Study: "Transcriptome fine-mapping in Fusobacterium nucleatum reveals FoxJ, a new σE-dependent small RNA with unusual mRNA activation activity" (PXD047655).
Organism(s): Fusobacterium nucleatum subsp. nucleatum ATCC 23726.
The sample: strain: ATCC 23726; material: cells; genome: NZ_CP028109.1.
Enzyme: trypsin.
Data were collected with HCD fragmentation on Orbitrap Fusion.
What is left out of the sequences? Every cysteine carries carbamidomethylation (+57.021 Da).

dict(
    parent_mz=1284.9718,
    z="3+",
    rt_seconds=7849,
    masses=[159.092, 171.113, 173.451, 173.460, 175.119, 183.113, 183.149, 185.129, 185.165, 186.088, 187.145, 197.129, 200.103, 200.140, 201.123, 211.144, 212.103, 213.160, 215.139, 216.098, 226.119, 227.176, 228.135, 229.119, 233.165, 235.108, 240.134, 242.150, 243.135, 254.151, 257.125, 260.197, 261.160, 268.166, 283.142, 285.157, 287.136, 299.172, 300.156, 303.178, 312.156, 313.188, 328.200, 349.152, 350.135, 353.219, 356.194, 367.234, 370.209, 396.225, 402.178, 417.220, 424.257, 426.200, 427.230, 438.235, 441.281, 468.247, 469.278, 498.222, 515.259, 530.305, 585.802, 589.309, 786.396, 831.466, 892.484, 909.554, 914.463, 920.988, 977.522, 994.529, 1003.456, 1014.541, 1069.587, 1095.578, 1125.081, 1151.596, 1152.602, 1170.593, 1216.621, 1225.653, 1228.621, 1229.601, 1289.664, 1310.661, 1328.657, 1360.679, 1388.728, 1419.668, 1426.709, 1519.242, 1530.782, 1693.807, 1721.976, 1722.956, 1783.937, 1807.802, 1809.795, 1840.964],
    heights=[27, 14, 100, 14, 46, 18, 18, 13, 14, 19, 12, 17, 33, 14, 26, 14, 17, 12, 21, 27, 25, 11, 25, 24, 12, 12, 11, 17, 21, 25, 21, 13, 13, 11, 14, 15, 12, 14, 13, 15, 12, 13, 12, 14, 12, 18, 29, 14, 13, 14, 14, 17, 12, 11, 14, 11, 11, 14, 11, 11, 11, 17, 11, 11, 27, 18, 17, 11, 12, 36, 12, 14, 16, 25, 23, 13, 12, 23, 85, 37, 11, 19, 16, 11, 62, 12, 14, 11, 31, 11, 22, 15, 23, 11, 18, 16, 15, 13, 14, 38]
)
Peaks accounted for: y1 (175.119) | y3 (303.178) | y4 (417.220) | y5 (530.305) | y8 (831.466) | y9 (994.529) | y10 (1095.578) | y11 (1152.602) | y12 (1289.664) | y13 (1388.728) | y17 (1783.937) | y17++ (892.484) | y18 (1840.964) | y18++ (920.988) | y19++ (977.522) | y26++ (1360.679) | b3 (200.103) | b4 (313.188) | b5 (370.209) | b6 (469.278) | b16 (1419.668) | a6 (441.281) | internal-AGG (186.088) | internal-GVA (228.135) | internal-AIG (242.150) | internal-IGP (268.166) | internal-GPQ (283.142) | internal-VAN (285.157) | internal-TAGG (287.136) | internal-QGI (299.172) | internal-ANY (349.152) | internal-LNAG (356.194) | internal-IGPQ (396.225) | imm. W (159.092)
Putative peptide: GAAIGVANYGQMTAGGWMYIGPQGIVHGTYSTILNAGR
Certainty: 0.99
Close rivals: none found
Elemental formula: C171H262N48O50S2 | Precursor mass error: +1.6 ppm | Protein match: Urocanate hydratase (hutU, D5RDU2) | Location: 199-236 | Neutral mass: 3851.894 Da | Residues whose order the peaks leave open: G1-A3, A7-M12, T13-G16, W17-Y19, P22-I25, S31-I33, A36-G37